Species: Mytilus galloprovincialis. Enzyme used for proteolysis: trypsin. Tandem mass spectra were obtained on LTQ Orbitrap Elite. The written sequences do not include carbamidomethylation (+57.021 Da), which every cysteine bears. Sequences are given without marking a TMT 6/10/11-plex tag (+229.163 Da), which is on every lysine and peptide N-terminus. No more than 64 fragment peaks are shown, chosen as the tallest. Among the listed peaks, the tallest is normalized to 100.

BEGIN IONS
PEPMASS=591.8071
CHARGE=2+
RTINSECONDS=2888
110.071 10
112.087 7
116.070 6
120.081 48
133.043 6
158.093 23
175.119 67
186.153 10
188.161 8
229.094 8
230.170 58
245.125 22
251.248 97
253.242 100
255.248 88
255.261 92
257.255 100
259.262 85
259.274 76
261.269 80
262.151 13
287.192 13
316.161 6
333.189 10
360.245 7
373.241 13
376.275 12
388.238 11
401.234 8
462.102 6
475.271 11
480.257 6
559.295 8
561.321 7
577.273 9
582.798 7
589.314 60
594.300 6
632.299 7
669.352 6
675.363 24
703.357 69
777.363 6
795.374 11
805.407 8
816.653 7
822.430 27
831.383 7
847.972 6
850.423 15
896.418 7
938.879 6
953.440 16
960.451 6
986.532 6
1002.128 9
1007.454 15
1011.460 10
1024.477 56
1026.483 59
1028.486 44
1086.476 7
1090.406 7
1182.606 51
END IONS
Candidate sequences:
1. GTSNNFASR: confident
Modifications: only the fixed ones
Molecular formula: C46[13C]4H80N15[15N]O17
Calculated monoisotopic mass: 1181.5992 Da
Precursor error: +0.4 ppm
Matched intensity: 35%
Precursor neutral mass: 1181.600 Da
Cleavage: one end was not made by the enzyme
Explained peaks: 175.119 is y1, 262.151 is y2, 333.189 is y3, 480.257 is y4, 594.300 is y5, 795.374 is y7, 896.418 is y8, 287.192 is b1, 388.238 is b2, 475.271 is b3, 589.314 is b4, 703.357 is b5, 850.423 is b6, 158.093 is y1-17, 245.125 is y2-17, 316.161 is y3-17, 577.273 is y5-17, 777.363 is y7-18, 360.245 is a2, 561.321 is a4, 675.363 is a5, 822.430 is a6, 582.798 is prec-18(2+), 1182.606 is prec, 112.087 is R-17 immonium, 120.081 is F immonium, 230.170 is tag ion